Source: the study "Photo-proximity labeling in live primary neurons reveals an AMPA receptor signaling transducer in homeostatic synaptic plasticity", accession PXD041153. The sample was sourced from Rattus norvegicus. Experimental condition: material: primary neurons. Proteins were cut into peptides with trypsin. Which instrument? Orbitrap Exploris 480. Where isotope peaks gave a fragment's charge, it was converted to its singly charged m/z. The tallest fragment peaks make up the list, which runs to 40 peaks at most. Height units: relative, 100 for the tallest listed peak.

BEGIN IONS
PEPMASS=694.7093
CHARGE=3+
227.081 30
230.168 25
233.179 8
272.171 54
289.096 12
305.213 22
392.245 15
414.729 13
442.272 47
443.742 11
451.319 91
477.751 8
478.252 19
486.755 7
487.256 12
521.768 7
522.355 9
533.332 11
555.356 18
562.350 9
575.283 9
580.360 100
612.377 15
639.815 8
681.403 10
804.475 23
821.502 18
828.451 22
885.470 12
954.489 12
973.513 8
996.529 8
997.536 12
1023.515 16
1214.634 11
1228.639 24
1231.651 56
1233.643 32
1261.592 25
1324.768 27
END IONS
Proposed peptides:
- (tmtpro)-HLGSEGSC(cam)QQLEK(tmtpro) at M+1 (high, 90%)
Modified residues: a TMTpro tag on the N-terminus, carbamidomethylation on C8 and a TMTpro tag on K13
Chemical formula: C75[13C]14H147N21[15N]4O29S
Calculated monoisotopic mass: 2080.0868 Da
Bonds covered: 9 of 12
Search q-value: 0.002
Protein: TP53-binding protein 1 (Tp53bp1, F1M842)
Residues: 873-885
Protein's organism: Rattus norvegicus
Neutral mass: 2081.106 Da (M+1 peak)
Stretches of unproven order: S4-E5, C8-Q9, Q10-L11
Identified fragments:
| m/z | ion |
|---|---|
| 289.096 | int. C(cam)Q |
| 305.213 | tag ion |
| 414.729 | b5++ |
| 442.272 | b1 |
| 451.319 | y1 |
| 477.751 | b7-H2O++ |
| 478.252 | b7-H2O++ isotope |
| 486.755 | b7++ |
| 487.256 | b7++ isotope |
| 555.356 | b2 |
| 562.350 | y2-H2O |
| 580.360 | y2 |
| 612.377 | b3 |
| 681.403 | b4-H2O |
| 804.475 | y4-NH3 |
| 821.502 | y4 |
| 828.451 | b5 |
| 885.470 | b6 |
| 954.489 | b7-H2O |